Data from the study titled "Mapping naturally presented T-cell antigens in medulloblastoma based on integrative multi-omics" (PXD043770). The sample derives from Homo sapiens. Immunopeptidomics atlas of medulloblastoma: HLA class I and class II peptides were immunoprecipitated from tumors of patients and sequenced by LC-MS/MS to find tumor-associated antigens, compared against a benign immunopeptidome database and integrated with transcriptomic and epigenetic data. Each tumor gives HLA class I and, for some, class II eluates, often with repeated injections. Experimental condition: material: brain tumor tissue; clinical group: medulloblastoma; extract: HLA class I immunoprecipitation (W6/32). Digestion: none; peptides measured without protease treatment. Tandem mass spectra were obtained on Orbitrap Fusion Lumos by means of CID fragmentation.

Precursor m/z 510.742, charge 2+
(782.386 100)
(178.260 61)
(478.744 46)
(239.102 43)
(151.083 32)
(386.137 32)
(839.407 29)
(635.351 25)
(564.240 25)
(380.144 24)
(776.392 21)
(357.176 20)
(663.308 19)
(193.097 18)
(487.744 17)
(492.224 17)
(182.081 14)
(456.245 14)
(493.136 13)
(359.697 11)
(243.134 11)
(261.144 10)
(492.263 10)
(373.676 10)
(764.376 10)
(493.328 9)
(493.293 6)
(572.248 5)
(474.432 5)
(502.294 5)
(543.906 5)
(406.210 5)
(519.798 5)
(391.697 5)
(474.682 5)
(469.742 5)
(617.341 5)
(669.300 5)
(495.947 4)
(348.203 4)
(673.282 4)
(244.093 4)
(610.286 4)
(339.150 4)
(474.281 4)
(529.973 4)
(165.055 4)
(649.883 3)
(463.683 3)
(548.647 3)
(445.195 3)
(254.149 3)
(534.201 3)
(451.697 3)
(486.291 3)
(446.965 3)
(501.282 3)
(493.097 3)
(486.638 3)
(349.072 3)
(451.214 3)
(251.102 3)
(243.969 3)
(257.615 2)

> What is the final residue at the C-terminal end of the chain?
Tyrosine, written Y.

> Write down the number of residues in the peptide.
The peptide has 9 residues.

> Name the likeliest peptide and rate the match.
#1 IPHSSIM(ox)GY (95%)

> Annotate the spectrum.
m/z 782.386: b(7)
m/z 478.744: precursor-CH4SO++
m/z 239.102: y(2)
m/z 386.137: y(3)
m/z 839.407: b(8)
m/z 635.351: b(6)
m/z 182.081: y(1)
m/z 764.376: b(7)-H2O
m/z 391.697: b(7)++
m/z 617.341: b(6)-H2O
m/z 669.300: int PHSSIM(ox)
m/z 348.203: b(3)
m/z 673.282: y(6)
m/z 445.195: y(8)-H2O++
Looks chimeric with: NELVSTHGY/2 at m/z 510.24, with b(2) 244.093, b(3) 357.176, b(4) 456.245, y(5) 564.240, y(6) 663.308, y(7) 776.392